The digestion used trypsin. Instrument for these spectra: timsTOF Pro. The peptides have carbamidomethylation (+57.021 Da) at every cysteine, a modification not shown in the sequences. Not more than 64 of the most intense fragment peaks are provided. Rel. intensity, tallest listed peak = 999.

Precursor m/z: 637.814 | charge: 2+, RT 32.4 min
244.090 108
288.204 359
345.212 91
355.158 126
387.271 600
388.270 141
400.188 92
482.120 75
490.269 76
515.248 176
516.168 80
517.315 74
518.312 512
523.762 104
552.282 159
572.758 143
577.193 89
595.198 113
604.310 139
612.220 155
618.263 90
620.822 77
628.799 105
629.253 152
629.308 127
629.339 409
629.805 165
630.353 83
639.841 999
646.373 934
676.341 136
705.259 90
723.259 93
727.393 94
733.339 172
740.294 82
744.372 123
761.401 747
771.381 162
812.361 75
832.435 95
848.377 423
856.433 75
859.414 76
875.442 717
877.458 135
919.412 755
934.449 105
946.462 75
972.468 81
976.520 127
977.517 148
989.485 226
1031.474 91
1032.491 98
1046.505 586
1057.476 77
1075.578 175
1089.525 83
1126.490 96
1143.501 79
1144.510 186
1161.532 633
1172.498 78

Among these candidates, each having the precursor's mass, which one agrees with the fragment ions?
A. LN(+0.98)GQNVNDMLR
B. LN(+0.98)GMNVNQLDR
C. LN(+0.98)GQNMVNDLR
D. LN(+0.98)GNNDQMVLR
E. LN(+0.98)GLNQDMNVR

D (LN(+0.98)GNNDQMVLR).

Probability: 99%
Ion assignments:
m/z 646.373: y5
m/z 761.401: y6
m/z 875.442: y7
m/z 1161.532: y10
m/z 387.271: y3
m/z 1046.505: y9
m/z 518.312: y4
m/z 629.339: y5-NH3
m/z 288.204: y2
m/z 989.485: y8
m/z 1144.510: y10-NH3
m/z 515.248: y9-NH3++
m/z 612.220: b6-NH3
m/z 629.253: b6
m/z 572.758: y10-NH3++
m/z 744.372: y6-NH3
m/z 523.762: y9++
m/z 400.188: b4
m/z 740.294: b7-NH3
m/z 972.468: y8-NH3